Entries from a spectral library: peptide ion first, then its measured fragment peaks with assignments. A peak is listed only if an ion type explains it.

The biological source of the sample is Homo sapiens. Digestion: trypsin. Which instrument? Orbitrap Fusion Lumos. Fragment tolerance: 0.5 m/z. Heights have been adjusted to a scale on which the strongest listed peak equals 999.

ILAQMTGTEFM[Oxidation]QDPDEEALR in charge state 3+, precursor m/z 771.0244
175.02 ... 230 [y1]
199.09 ... 260 [a2]
227.01 ... 211 [b2]
270.09 ... 99 [a3 or y2-H2O]
288.11 ... 95 [y2]
298.09 ... 113 [b3]
342.04 ... 129 [y3-NH3]
359.18 ... 172 [y3]
415.26 ... 131 [y7++]
426.05 ... 97 [b4]
488.23 ... 146 [y4]
557.20 ... 120 [b5]
617.19 ... 388 [y5]
799.34 ... 108 [b8-NH3 or y13++]
829.24 ... 999 [y7]
830.16 ... 455 [y7 isotope]
944.25 ... 236 [y8]
1072.30 ... 148 [y9]
Conf.: 0.95
Also possible: ILAQM[Oxidation]TGTEFMQDPDEEALR - 0.05